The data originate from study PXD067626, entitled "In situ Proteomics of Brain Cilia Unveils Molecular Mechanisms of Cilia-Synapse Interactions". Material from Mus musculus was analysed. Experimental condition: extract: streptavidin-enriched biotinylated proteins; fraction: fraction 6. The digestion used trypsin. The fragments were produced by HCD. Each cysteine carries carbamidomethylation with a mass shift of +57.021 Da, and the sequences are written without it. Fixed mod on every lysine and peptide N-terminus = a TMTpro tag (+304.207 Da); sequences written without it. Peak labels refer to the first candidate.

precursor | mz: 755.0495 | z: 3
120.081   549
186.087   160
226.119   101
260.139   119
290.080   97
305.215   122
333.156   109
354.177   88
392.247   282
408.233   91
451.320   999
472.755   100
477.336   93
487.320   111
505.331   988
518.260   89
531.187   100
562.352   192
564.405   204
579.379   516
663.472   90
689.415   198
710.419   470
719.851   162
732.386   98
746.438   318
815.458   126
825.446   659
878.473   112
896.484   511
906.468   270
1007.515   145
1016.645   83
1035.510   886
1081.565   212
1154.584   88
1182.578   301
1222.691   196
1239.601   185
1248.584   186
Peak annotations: immonium F at 120.081; internal GQ at 186.087; internal CE at 290.080; whole tag at 305.215; internal FGQ at 333.156; b1 at 392.247; y1 at 451.320; a2 at 477.336; b2-18 at 487.320; b2 at 505.331; internal PSGCE at 531.187; y2-17 at 562.352; y2 at 579.379; b4 at 689.415; y3 at 710.419; b5 at 746.438; y4 at 825.446; y5-18 at 878.473; y5 at 896.484; b6 at 906.468; y6-17 at 1007.515; b7 at 1035.510; y7 at 1081.565; a8 at 1154.584; b8 at 1182.578; b9 at 1239.601
Candidates:
1. SLPSGCEFGQADMQK (99%)
Modifications: only the fixed ones
Calculated monoisotopic mass: 2262.1270 Da
Source protein: E3 ubiquitin-protein ligase HUWE1 (Huwe1, Q7TMY8)
Residues: 959-973
Organism: Mus musculus
Precursor neutral mass: 2262.127 Da
Specificity: one end was not made by the enzyme
Residues whose order the peaks leave open: P3-S4